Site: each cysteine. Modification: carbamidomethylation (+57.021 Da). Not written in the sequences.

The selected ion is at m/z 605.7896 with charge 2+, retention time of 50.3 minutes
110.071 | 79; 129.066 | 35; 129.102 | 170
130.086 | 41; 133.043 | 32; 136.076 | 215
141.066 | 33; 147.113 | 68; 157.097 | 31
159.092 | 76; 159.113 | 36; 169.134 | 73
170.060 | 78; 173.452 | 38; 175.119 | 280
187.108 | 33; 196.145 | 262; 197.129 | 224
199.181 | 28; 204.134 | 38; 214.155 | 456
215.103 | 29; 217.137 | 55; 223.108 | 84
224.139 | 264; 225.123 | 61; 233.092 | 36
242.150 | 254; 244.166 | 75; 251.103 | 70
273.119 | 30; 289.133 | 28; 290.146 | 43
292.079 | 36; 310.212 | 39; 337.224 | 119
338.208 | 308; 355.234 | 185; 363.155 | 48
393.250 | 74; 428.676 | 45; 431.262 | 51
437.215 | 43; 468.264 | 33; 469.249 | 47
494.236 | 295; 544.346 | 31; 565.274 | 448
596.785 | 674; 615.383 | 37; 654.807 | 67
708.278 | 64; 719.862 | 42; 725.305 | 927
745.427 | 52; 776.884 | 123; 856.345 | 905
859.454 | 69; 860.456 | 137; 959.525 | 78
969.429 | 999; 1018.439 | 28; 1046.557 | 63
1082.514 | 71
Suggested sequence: QLLMCAGFDR - very strong
Modified residues: only the fixed ones
Formula: C51H83N15O15S2
Calculated monoisotopic mass: 1209.5634 Da
Mass error: +1.0 ppm
Intensity explained: 71%
Residues the ladder does not order: none
Ions assigned: 175.119 = y1 | 290.146 = y2 | 437.215 = y3 | 494.236 = y4 | 565.274 = y5 | 725.305 = y6 | 363.155 = y6^2 | 856.345 = y7 | 428.676 = y7^2 | 969.429 = y8 | 1082.514 = y9 | 242.150 = b2 | 355.234 = b3 | 273.119 = y2-NH3 | 708.278 = y6-NH3 | 224.139 = b2-H2O | 225.123 = b2-NH3 | 337.224 = b3-H2O | 338.208 = b3-NH3 | 468.264 = b4-H2O | 469.249 = b4-NH3 | 214.155 = a2 | 596.785 = parent-H2O^2 | 129.066 = internal AG | 292.079 = internal MC | 133.043 = imm. C(cam)
Probable second peptide in the scan: YSVDEALGNIK, 2+, precursor 604.81. Ions: 147.113 = y1 | 251.103 = b2 | 431.262 = y4 | 544.346 = y5 | 615.383 = y6 | 859.454 = y8

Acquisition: Species in the dataset: Sulfurospirillum multivorans and Sulfurospirillum cavolei NBRC 109482. Sample conditions: material: cells; extract: crude extract, short SDS gel cleanup. Enzymatic digestion was performed using trypsin. Acquisition details: instrument Orbitrap Fusion, fragmentation HCD.